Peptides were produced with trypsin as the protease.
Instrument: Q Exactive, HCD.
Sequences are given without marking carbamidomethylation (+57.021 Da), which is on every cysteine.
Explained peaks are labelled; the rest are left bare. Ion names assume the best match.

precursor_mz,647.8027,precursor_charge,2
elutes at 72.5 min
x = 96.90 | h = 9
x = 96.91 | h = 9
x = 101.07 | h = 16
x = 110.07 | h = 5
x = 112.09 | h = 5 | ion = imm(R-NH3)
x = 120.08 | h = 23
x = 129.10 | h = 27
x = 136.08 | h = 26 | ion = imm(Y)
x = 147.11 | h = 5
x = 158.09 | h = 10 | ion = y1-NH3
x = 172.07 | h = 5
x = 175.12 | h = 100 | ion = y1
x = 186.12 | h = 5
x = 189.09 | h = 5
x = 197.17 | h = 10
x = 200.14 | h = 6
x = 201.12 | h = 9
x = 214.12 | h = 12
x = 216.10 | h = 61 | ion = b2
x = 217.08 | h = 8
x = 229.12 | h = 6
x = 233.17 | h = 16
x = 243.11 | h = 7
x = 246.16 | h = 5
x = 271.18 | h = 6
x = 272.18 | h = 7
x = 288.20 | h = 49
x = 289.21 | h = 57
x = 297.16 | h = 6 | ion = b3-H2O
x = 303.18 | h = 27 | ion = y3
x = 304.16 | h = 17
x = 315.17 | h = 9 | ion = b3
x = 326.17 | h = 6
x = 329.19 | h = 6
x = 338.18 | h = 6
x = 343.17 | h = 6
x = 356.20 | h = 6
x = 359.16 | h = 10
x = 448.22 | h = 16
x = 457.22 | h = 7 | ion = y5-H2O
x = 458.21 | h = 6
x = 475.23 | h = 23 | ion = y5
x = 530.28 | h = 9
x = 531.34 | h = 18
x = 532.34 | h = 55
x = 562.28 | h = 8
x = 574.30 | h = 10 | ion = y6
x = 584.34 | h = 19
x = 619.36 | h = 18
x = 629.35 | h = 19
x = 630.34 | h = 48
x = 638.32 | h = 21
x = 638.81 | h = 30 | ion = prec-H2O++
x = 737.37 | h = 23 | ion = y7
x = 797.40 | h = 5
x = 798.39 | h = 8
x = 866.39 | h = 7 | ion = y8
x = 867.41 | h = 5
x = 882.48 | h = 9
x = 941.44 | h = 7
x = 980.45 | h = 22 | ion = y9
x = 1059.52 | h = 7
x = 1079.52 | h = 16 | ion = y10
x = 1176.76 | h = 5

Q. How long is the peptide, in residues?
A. Peptide length = 12 residues.

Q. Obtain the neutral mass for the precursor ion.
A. The value is 1293.591 Da, the product of (m/z − 1.00728) and 2.

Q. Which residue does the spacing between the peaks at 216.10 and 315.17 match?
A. Difference 99.07, in line with valine (V) (residue mass 99.07).

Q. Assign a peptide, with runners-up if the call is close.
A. TNVNEYVGDAGR 99%